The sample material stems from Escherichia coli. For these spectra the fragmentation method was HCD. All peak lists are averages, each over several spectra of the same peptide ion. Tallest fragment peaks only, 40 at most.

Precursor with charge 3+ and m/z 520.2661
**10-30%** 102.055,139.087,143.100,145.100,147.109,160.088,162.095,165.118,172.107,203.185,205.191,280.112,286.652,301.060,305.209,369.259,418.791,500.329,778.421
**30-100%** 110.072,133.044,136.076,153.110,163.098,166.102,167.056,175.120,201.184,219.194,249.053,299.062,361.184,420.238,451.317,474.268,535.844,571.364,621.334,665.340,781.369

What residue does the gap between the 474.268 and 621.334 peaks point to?
Measured gap 147.066 versus residue mass 147.068: a match to phenylalanine (F).

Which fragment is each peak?
175.120 is y(1)+ | 361.184 is y(3)+ | 474.268 is y(4)+ | 621.334 is y(5)+ | 781.369 is y(6)+ | 420.238 is b(1)+ | 665.340 is b(4)+ | 778.421 is b(5)+ | 102.055 is imm E | 133.044 is imm C(cam) | 305.209 is whole tag

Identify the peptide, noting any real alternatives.
[iTRAQ8plex]-DSTGIC[Carbamidomethyl]FIGER
Confidence in the match: confident
Alternatives: none

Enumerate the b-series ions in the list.
b1, b4 and b5.

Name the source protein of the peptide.
tRNA-specific 2-thiouridylase MnmA (mnmA, P25745), residues 194 to 204.